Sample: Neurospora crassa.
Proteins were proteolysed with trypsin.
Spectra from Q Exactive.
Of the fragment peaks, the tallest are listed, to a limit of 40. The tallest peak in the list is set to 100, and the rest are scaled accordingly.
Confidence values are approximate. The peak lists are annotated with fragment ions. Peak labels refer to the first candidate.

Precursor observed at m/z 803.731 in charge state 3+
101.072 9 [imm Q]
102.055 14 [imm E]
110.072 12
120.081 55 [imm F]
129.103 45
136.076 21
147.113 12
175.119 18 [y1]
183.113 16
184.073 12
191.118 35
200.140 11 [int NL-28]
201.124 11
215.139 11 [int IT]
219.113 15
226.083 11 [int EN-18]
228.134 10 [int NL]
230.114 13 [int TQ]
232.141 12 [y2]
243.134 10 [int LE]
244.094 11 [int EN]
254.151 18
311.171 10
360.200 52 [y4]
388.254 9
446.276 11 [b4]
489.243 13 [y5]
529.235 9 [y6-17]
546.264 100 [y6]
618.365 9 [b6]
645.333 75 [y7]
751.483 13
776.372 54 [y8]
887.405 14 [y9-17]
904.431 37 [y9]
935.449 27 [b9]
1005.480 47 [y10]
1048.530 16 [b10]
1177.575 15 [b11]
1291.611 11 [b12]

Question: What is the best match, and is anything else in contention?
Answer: KFGITASDDLENLTQMVGEGAGR
Match probability: 99%